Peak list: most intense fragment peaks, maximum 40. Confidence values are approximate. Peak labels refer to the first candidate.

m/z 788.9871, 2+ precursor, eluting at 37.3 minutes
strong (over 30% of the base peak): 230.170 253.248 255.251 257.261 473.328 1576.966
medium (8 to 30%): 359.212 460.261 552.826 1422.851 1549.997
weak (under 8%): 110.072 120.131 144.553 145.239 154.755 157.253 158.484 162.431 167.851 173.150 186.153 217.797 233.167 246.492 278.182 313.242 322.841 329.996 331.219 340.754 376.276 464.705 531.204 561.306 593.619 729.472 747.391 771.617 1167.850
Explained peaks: 230.170 is tag ion, 331.219 is a1, 359.212 is b1, 376.276 is y1, 460.261 is b2, 473.328 is y2, 552.826 is b5^2+, 561.306 is b3, 747.391 is b4, 1576.966 is prec
Top candidate: [TMT6plex]-ETTWK[TMT6plex]PK[TMT6plex], probability 98%
Formula: C65[13C]12H124N13[15N]3O18; Bonds covered: 6 of 6; Measured neutral mass: 1575.960 Da; Residues the ladder does not order: none

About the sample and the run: The sample was sourced from Lathyrus oleraceus subsp. oleraceus. Digestion was done with trypsin. Mass spectrometer: Q Exactive.